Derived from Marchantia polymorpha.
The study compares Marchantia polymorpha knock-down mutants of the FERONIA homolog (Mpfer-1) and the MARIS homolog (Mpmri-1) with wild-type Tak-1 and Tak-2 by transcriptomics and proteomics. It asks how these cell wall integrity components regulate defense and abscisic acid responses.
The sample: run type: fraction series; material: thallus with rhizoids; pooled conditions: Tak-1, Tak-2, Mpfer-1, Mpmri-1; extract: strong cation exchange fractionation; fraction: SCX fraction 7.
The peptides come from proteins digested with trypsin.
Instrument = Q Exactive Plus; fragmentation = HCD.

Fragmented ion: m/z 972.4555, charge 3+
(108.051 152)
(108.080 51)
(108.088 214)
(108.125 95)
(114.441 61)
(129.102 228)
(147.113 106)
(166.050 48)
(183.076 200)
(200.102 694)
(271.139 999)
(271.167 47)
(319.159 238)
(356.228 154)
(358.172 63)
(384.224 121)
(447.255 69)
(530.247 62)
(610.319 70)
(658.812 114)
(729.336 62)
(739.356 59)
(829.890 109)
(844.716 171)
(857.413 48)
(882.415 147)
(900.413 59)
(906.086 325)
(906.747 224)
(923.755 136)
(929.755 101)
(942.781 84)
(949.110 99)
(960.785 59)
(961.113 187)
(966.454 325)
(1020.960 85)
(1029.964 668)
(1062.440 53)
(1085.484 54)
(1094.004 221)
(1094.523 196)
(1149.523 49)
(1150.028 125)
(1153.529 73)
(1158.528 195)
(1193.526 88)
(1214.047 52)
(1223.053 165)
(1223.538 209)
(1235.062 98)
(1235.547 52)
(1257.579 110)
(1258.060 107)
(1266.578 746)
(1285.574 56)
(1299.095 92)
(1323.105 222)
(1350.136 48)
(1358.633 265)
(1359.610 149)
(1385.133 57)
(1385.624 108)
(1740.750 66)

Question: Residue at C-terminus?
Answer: Lysine, i.e. K.

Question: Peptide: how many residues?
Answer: It contains 26 residues.

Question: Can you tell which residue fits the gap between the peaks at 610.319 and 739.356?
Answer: With a residue mass of 129.043, glutamate (E) matches the gap of 129.037.

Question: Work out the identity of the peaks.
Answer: {"y1+": 147.113, "y3+": 319.159, "y4+": 447.255, "y5+": 610.319, "y6+": 739.356, "y10++": 658.812, "y14++": 829.890, "y18++": 1029.964, "y19++": 1094.004, "y20++": 1158.528, "y21++": 1223.053, "y22++": 1266.578, "y23++": 1323.105, "y23+++": 882.415, "y24++": 1358.633, "y24+++": 906.086, "b2+": 200.102, "b3+": 271.139, "b4+": 384.224, "b7+": 729.336, "b12+": 1257.579, "b21++": 1153.529, "b22++": 1235.062, "b23++": 1299.095, "b25++": 1385.133, "y1-H2O+": 129.102, "y18-H2O++": 1020.960, "y19-NH3++": 1085.484, "y20-H2O++": 1149.523, "y20-NH3++": 1150.028, "y21-H2O++": 1214.047, "y22-NH3++": 1258.060, "y24-NH3++": 1350.136, "b2-NH3+": 183.076, "a4+": 356.228, "p-H2O+++": 966.454, "b25++ isotope": 1385.624}

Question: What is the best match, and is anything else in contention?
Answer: {"AQAISEEKPSSEAGVDREYEEYKGDK": 0.99}